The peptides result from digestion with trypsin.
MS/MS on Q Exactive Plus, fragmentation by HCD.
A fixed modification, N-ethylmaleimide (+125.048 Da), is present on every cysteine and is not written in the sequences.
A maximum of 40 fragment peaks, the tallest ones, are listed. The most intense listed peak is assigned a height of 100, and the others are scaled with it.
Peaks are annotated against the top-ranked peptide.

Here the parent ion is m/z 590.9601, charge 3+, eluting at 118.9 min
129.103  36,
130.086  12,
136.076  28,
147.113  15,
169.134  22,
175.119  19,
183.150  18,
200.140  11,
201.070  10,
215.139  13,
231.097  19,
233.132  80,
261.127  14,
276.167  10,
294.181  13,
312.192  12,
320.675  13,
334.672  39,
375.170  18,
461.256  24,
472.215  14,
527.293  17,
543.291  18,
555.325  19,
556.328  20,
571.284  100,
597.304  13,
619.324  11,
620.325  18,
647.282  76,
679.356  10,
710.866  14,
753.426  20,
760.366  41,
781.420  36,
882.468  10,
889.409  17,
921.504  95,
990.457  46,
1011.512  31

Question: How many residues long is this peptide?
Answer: The peptide has 15 residues.

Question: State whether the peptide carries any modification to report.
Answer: No, none to report.

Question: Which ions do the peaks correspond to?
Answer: y1 = 147.11, y2 = 375.17, y5 = 647.28, y6 = 760.37, y7 = 889.41, y8 = 990.46, b4 = 472.22, b5 = 571.28, b6++ = 334.67, b7 = 781.42, b8 = 882.47, b9 = 1011.51, y1-H2O = 129.10, y1-NH3 = 130.09, a5 = 543.29, a7 = 753.43, internal IT = 215.14, internal TE = 231.10, internal PIT-H2O = 294.18, internal PIT = 312.19

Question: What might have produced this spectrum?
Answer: ERDAVPITEIGSQCK
P(correct): 99%
Also possible: none close

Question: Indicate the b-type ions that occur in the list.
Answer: b4, b5, b6, b7, b8 and b9.

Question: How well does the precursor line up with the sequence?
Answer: Calculated m/z 590.9612 implies an error of -1.9 ppm.